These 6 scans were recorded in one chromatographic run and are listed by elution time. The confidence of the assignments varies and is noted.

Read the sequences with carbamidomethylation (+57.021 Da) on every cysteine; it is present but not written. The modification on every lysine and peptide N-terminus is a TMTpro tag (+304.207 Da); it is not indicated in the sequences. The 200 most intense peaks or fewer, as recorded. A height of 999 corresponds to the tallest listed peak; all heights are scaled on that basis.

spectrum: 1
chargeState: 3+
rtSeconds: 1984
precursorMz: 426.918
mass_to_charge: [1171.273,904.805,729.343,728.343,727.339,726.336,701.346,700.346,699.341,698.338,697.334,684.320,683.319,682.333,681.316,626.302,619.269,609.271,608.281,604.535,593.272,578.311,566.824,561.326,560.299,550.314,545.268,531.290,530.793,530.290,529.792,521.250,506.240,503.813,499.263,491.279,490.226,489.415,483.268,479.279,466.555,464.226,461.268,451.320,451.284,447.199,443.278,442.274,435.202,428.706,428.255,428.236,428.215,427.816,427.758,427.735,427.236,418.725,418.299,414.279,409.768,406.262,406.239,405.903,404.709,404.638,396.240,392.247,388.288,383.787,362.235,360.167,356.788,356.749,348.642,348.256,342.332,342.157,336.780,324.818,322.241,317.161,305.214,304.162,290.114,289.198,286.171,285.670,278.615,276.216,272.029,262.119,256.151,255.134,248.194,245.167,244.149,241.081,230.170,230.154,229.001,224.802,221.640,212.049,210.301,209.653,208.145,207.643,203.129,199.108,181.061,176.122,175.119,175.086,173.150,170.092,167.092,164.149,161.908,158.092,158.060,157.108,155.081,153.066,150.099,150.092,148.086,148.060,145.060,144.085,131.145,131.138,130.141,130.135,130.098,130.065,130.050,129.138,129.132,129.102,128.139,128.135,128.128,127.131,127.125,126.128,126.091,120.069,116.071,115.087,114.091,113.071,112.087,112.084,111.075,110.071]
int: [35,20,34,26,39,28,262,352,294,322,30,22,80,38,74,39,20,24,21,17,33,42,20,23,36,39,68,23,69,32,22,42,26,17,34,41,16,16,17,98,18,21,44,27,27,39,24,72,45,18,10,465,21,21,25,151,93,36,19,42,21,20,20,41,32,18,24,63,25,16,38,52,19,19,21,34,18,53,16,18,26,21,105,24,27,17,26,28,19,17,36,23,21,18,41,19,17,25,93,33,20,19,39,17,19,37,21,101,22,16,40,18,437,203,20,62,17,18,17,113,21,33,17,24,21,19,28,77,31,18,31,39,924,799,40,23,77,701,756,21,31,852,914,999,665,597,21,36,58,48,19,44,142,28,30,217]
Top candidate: unknown
Measured neutral mass: 1277.732 Da

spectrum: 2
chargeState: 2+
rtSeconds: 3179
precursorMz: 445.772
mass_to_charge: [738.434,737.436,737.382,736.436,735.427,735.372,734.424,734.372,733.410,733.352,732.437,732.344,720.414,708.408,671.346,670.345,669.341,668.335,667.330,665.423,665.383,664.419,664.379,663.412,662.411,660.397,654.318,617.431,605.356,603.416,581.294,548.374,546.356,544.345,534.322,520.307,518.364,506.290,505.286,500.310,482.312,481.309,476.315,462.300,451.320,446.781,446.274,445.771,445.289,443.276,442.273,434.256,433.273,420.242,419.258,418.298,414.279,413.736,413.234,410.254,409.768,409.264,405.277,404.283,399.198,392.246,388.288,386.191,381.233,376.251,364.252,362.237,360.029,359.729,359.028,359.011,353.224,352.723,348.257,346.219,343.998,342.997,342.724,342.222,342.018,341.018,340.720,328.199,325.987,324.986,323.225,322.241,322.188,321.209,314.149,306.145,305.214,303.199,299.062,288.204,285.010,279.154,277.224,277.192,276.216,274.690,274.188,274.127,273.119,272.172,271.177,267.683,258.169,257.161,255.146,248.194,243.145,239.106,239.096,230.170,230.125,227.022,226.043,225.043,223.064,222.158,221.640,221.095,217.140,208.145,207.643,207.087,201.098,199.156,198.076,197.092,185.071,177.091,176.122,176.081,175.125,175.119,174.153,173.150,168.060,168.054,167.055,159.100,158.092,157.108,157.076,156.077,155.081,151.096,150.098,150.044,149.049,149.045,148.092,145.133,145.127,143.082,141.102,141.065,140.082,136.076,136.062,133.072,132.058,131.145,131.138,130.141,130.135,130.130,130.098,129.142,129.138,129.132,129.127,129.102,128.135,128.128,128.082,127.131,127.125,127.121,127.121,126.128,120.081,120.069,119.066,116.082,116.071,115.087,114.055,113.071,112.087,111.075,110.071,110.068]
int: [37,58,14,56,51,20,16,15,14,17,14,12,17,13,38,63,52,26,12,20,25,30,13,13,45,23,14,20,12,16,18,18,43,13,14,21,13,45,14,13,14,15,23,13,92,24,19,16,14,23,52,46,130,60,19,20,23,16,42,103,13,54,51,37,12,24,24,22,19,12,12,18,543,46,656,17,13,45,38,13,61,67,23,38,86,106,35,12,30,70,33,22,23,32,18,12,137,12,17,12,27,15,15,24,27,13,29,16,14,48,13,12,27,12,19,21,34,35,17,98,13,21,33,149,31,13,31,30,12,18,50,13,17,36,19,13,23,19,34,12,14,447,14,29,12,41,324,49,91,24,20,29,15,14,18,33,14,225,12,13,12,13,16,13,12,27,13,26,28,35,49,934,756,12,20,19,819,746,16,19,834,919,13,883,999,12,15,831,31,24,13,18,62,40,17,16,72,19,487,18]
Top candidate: unknown
Measured neutral mass: 889.529 Da

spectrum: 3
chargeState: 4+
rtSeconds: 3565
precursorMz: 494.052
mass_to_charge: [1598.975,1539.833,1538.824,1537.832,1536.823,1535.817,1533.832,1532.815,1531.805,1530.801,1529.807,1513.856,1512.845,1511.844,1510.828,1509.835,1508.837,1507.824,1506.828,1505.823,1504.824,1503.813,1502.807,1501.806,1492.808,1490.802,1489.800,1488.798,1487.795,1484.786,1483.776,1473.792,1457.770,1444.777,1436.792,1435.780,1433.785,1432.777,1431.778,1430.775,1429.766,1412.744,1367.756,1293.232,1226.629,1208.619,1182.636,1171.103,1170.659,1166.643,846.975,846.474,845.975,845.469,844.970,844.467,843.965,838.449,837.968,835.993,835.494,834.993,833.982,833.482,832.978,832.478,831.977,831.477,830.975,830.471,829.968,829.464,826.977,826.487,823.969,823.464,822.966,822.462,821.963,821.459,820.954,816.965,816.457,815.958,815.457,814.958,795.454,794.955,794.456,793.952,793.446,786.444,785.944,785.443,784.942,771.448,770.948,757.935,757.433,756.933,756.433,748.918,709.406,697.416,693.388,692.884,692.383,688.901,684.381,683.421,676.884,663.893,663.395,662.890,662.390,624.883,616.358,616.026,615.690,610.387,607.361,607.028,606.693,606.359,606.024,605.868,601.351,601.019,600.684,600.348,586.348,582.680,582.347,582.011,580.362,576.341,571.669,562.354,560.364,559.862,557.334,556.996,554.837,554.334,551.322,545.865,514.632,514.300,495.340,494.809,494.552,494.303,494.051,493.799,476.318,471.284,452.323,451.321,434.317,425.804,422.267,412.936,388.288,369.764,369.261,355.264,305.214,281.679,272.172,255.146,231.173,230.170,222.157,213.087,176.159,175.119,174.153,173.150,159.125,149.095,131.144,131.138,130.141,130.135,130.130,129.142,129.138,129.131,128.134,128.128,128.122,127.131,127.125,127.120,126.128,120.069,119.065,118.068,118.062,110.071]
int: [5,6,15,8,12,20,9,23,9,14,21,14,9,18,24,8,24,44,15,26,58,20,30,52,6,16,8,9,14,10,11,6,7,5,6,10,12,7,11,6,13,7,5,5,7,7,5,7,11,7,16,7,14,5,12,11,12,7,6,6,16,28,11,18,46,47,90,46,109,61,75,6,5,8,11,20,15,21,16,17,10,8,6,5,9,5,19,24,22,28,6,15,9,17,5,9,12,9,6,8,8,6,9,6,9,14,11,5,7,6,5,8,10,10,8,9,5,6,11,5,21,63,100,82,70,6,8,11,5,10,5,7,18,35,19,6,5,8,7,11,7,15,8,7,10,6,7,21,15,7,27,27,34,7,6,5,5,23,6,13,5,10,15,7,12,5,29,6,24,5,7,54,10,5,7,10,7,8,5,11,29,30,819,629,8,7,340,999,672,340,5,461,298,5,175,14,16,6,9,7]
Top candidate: KLREEEEK
Posterior probability: 0.90
Molecular formula: C68[13C]21H152N16[15N]6O26
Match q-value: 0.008
Measured neutral mass: 1972.179 Da
Peak labels:
tag reporter: 126.128
tag reporter: 127.120
tag reporter: 127.125
tag reporter: 127.131
tag reporter: 128.122
tag reporter: 128.128
tag reporter: 128.134
tag reporter: 129.131
tag reporter: 129.138
tag reporter: 129.142
tag reporter: 130.130
tag reporter: 130.135
tag reporter: 130.141
tag reporter: 131.138
tag reporter: 131.144
y2-H2O++: 281.679
cleaved tag: 305.214
b1++: 369.261
b1++ isotope: 369.764
b5+++: 422.267
b2++: 425.804
y1: 451.321
y1 isotope: 452.323
precursor++++: 494.051
precursor++++ isotope: 494.303
precursor++++ 2nd isotope: 494.552
b4-NH3++: 559.862
b4-NH3++ isotope: 560.364
y2-H2O: 562.354
y2: 580.362
b6-NH3++: 688.901
y3-NH3: 692.383
y3-NH3 isotope: 693.388
b6++: 697.416
y3: 709.406
y4: 838.449

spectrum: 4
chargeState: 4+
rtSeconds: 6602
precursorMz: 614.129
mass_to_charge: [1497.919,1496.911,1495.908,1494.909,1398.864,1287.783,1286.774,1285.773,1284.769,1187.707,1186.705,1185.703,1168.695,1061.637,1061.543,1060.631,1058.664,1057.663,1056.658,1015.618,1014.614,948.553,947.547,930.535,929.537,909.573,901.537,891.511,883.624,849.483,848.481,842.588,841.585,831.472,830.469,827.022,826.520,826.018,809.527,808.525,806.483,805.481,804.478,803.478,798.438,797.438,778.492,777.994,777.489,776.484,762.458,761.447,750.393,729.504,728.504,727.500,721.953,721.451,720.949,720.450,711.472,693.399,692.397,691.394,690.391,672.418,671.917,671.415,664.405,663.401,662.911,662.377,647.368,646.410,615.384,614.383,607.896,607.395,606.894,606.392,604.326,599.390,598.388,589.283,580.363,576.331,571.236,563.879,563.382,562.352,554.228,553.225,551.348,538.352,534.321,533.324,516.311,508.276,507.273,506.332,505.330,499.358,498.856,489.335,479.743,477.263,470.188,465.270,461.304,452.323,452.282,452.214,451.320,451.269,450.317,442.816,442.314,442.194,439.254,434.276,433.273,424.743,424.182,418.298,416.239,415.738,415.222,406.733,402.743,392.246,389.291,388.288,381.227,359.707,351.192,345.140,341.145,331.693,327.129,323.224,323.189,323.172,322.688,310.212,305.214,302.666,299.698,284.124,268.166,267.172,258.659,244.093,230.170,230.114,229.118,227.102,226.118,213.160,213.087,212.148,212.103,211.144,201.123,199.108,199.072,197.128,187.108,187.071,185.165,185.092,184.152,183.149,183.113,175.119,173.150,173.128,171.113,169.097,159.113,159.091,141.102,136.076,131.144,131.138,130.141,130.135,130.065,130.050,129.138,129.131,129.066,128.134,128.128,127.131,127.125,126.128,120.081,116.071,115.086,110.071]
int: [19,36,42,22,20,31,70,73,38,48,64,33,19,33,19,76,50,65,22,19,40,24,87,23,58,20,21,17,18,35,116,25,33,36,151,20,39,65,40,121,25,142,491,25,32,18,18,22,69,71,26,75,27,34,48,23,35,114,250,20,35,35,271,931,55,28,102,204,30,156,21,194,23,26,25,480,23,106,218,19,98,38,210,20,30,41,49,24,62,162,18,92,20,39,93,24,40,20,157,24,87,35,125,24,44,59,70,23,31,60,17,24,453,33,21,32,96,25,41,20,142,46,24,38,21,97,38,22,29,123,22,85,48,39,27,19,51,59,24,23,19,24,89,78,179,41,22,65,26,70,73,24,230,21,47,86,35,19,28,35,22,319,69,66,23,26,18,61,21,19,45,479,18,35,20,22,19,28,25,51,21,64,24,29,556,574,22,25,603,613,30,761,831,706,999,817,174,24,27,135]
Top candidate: no confident match
Measured neutral mass: 2452.487 Da

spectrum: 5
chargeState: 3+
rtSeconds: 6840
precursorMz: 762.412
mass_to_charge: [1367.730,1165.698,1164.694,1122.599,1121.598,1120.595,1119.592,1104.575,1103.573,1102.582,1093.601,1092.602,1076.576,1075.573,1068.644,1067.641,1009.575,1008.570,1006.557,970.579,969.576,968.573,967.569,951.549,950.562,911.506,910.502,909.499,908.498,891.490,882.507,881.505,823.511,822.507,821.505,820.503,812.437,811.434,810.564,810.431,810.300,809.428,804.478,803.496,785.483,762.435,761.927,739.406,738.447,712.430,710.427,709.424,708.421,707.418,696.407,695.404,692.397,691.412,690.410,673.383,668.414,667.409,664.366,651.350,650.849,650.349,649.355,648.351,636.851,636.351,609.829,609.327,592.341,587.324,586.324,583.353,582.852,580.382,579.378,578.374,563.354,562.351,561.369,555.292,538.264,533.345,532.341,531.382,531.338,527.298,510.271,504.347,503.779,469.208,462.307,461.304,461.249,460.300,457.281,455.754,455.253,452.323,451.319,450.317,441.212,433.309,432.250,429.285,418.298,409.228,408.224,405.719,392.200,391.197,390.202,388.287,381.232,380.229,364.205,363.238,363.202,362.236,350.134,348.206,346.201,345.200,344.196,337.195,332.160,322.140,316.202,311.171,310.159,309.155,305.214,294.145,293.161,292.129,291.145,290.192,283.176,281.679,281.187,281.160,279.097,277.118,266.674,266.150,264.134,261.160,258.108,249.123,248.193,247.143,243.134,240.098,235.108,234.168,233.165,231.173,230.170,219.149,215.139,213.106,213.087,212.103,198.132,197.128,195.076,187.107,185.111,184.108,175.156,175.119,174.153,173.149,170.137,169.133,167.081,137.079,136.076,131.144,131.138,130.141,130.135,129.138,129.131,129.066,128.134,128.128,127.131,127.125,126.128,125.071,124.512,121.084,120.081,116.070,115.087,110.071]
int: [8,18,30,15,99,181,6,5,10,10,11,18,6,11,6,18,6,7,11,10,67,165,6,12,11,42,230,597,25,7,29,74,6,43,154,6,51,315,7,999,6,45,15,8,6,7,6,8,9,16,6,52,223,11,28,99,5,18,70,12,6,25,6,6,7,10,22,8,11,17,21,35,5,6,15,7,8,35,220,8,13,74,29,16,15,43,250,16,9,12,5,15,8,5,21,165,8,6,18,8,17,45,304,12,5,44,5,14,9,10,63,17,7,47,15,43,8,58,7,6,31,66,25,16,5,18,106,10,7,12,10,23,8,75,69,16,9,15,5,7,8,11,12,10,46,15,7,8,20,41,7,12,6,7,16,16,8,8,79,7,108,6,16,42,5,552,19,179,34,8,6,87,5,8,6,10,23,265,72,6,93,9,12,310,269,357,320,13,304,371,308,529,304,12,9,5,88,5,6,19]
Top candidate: no peptide assigned
Measured neutral mass: 2284.214 Da
Seems to contain ions of: GVAYDVPNPVFLEQK (3+, m/z 762.10): y1 451.319, b2 461.304, b3 532.341, y2 579.378, b4 695.404, y3 708.421, b5 810.431, y4 821.505, b6 909.499, y5 968.573, b7 1006.557, y6 1067.641, b8 1120.595, y7 1164.694

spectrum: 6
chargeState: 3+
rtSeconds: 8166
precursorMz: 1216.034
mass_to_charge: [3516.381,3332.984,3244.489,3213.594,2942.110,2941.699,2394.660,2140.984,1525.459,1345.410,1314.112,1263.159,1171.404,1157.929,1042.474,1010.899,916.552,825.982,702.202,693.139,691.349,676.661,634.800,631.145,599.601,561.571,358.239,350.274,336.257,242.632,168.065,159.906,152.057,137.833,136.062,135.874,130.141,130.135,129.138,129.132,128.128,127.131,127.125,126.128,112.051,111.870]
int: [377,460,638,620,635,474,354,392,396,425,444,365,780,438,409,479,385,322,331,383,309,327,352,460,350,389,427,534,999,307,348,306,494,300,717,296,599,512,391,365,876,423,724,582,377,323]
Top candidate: none found
Measured neutral mass: 3645.080 Da

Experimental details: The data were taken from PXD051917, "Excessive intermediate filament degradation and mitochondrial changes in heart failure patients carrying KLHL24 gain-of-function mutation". organism=Homo sapiens. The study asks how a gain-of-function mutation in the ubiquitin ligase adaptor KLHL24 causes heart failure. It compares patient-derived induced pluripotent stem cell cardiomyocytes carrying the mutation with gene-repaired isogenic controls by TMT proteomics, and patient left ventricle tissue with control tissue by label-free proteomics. Protease: trypsin. MS instrument: Orbitrap Exploris 480 | fragmentation: HCD.